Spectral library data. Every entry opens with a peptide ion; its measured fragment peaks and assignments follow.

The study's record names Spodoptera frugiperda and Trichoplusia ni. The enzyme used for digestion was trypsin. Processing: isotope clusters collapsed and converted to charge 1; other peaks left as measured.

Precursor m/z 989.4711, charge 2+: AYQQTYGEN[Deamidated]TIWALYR
MZ 126.574 INT 4.8
MZ 136.076 INT 14.7 immonium Y
MZ 155.245 INT 5.2
MZ 175.121 INT 6.0 y1
MZ 184.314 INT 6.0
MZ 202.742 INT 6.1
MZ 207.114 INT 8.8 a2
MZ 226.355 INT 6.6
MZ 228.956 INT 5.8
MZ 240.098 INT 6.4
MZ 292.129 INT 11.4 internal YQ
MZ 338.184 INT 10.0 y2
MZ 480.832 INT 6.4
MZ 641.084 INT 7.7
MZ 708.391 INT 7.3 y5
MZ 815.672 INT 8.0
MZ 922.518 INT 74.7 y7
MZ 1012.410 INT 8.2
MZ 1037.546 INT 41.8 y8
MZ 1038.532 INT 10.6
MZ 1166.594 INT 9.2 y9
MZ 1223.610 INT 100.0 y10
MZ 1386.670 INT 83.7 y11
MZ 1487.726 INT 44.0 y12
MZ 1598.756 INT 9.7 y13-NH3
MZ 1615.759 INT 9.1 y13
Chance of being right: 99%